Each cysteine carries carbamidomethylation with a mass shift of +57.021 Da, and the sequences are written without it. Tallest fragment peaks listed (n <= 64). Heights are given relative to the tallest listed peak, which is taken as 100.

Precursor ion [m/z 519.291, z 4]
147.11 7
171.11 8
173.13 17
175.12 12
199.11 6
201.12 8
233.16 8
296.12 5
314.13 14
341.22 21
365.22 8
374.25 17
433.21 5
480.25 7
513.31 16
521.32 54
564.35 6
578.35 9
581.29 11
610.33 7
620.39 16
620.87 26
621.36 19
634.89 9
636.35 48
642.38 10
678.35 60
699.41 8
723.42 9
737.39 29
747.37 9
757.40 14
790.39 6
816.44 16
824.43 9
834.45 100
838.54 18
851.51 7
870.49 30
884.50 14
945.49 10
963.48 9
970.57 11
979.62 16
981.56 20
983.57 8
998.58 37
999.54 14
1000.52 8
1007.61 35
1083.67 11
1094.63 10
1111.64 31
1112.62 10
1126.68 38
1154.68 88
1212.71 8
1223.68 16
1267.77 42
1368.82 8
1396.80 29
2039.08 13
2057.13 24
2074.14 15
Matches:
* RKLDARPGLFLEPTDFAK | 0.99
Modifications: none
Molecular formula: C95H152N26O26
Calculated mass: 2073.1371 Da
Matched intensity: 36%
Cleavages seen: 9 of 17
Precursor neutral mass: 2073.135 Da
Order not fixed by the main ion series: R1-D4, A5-L9, F16-A17
What each peak is:
147.11 → y1
201.12 → y2-NH3
296.12 → internal-PTD-H2O
314.13 → internal-PTD
365.22 → y3
480.25 → y4
513.31 → b4
581.29 → y5
678.35 → y6
737.39 → y13-NH3 2+
979.62 → a9
1007.61 → b9
1126.68 → a10
1154.68 → b10
1267.77 → b11
1368.82 → a12
1396.80 → b12
2074.14 → p

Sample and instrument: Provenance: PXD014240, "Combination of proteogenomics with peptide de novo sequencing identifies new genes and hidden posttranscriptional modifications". Sample: Sordaria macrospora. Conditions of this sample: strain: R19027 (wild type); genotype: wild type; genome: PRJNA391581; material: mycelium; time: 7 days; medium: BMM liquid medium; method: trypsin digestion, pH 8. The proteins had been digested by trypsin.